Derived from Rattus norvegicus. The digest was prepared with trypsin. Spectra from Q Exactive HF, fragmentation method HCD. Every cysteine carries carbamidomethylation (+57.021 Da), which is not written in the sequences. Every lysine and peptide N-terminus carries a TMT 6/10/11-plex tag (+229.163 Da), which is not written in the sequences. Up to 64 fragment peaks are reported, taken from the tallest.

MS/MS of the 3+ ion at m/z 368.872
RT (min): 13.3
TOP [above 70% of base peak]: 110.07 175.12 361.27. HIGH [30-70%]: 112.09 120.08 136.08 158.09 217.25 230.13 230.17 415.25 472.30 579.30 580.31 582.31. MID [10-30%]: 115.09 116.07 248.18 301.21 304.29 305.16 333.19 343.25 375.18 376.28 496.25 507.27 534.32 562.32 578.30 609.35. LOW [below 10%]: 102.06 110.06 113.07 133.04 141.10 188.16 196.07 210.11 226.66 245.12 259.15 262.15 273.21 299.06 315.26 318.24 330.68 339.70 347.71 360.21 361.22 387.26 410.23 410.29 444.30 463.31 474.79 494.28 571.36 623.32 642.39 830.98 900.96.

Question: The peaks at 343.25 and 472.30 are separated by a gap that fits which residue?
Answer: The two peaks differ by 129.05; this matches glutamate (E), residue mass 129.04.

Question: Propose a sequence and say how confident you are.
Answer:
  IEHYASR (secure)

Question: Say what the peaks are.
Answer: 175.12 is y1+, 262.15 is y2+, 333.19 is y3+, 496.25 is y4+, 343.25 is b1+, 472.30 is b2+, 609.35 is b3+, 158.09 is y1-NH3+, 245.12 is y2-NH3+, 315.26 is a1+, 444.30 is a2+, 102.06 is imm. E, 110.07 is imm. H, 112.09 is imm. R-NH3, 136.08 is imm. Y, 230.17 is intact tag